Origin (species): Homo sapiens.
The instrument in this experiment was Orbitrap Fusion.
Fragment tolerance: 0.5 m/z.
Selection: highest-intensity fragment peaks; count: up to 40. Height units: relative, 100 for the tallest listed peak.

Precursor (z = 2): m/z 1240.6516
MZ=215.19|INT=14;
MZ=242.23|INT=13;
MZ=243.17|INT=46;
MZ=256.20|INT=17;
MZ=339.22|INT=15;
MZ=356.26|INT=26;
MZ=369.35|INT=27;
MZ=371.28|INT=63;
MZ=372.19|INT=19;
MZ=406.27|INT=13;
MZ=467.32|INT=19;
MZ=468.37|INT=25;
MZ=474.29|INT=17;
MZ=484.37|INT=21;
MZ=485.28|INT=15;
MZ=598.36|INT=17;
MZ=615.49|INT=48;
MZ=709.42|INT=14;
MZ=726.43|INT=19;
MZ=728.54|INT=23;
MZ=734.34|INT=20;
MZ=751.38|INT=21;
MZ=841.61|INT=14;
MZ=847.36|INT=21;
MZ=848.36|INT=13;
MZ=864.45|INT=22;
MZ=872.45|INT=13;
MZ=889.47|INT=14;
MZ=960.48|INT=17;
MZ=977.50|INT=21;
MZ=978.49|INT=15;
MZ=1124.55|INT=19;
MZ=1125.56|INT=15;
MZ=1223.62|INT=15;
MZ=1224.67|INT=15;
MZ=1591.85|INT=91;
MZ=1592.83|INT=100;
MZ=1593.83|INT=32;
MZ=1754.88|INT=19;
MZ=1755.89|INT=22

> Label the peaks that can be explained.
- 256.20: y2
- 369.35: y3
- 468.37: y4
- 615.49: y5
- 728.54: y6
- 841.61: y7
- 1591.85: y13
- 1754.88: y14
- 243.17: b2
- 371.28: b3
- 484.37: b4
- 598.36: b5
- 726.43: b6
- 889.47: b7
- 467.32: b4-NH3
- 709.42: b6-NH3
- 872.45: b7-NH3
- 215.19: a2
- 372.19: b3+i
- 1592.83: y13+i
- 1755.89: y14+i

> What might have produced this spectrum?
LEQLNQYPDFNNYLIFVLTK(+8.01) (0.99)

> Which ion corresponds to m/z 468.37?
The peak at m/z 468.37 is assigned to y4, which represents the last 4 residues (VLTK), charge 1+.

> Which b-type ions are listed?
b2, b3, b4, b5, b6 and b7.

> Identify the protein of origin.
Transportin-1 (TNPO1, Q92973), residues 45 to 64.

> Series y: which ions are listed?
y2, y3, y4, y5, y6, y7, y13 and y14.